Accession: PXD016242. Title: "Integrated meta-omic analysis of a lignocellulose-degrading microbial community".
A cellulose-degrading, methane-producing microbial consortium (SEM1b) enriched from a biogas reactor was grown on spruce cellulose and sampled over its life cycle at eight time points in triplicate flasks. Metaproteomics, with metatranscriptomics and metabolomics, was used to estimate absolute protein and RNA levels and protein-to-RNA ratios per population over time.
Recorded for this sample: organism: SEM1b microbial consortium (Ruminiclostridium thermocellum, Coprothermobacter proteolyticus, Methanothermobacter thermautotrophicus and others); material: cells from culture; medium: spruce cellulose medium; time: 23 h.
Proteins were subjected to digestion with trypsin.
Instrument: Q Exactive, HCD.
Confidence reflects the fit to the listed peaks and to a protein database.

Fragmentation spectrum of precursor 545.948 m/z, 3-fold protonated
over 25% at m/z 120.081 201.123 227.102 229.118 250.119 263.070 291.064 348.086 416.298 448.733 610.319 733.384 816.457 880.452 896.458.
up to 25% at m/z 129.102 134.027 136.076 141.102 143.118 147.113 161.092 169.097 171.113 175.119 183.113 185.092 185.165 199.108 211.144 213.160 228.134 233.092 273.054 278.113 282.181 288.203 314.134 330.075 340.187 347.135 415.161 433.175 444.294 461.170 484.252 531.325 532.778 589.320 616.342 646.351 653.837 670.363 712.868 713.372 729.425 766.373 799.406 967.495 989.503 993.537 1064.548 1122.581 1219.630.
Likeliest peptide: VETSPELFSDDIRK (prob. 99%)
Calculated mass: 1634.8152 Da | Share of listed intensity explained: 32% | Bond coverage: 11 of 13 | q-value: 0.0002
Ions assigned: 120.08 imm(F) | 129.10 y(1)-H2O | 147.11 y(1) | 201.12 a(2) | 229.12 b(2) | 314.13 int. SPE | 340.19 int. PEL | 416.30 y(3) | 531.33 y(4) | 610.32 y(10)++ | 646.35 y(5) | 653.84 y(11)++ | 733.38 y(6) | 880.45 y(7) | 993.54 y(8) | 1122.58 y(9) | 1219.63 y(10)